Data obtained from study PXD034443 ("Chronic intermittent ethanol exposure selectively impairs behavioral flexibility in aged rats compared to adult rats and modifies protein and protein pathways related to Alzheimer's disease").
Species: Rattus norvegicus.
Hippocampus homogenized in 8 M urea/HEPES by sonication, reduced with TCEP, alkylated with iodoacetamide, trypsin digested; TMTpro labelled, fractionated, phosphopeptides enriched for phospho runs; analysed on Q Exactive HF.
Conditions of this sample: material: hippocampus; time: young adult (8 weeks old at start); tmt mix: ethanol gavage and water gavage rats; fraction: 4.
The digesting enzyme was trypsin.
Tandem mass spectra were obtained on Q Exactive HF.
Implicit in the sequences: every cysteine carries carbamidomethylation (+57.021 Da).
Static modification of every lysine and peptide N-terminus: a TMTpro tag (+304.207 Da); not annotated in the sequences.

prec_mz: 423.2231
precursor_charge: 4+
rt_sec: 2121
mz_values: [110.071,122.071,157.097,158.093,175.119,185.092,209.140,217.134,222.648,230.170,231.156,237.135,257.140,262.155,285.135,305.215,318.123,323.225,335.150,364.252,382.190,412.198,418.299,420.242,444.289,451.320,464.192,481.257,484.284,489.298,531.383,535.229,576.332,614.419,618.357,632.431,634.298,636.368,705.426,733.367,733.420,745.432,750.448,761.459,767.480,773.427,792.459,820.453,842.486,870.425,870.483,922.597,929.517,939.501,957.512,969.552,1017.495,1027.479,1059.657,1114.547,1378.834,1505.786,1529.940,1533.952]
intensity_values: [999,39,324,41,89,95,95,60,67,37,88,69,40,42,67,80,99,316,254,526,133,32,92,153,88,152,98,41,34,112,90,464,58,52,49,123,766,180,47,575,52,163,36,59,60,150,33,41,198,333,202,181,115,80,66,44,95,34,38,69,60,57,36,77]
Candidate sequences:
#1 SPSPFHVVAECR [99%]
Mods: only the fixed ones
Theoretical neutral mass: 1688.8629 Da
Matched intensity: 65%
Bond coverage: 10 of 11
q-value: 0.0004
Protein: Aspartyl aminopeptidase (Dnpep, A6JW17)
Location: 33-44
Species: Rattus norvegicus
Measured neutral mass: 1688.863 Da
Stretches of unproven order: S1-P2
Annotation: 110.071 -> H immonium, 157.097 -> int. PS-CO, 158.093 -> y(1)-NH3, 175.119 -> y(1), 185.092 -> int. PS, 209.140 -> int. HV-CO, 237.135 -> int. HV, 257.140 -> int. FH-CO, 285.135 -> int. FH, 305.215 -> cleaved tag, 318.123 -> y(2)-NH3, 335.150 -> y(2), 364.252 -> a(1), 382.190 -> int. PFH, 464.192 -> y(3), 481.257 -> int. PFHV, 489.298 -> b(2), 535.229 -> y(4), 576.332 -> b(3), 634.298 -> y(5), 733.367 -> y(6), 792.459 -> a(5), 820.453 -> b(5), 870.425 -> y(7), 929.517 -> a(6), 939.501 -> b(6)-H2O, 957.512 -> b(6), 1017.495 -> y(8), 1114.547 -> y(9)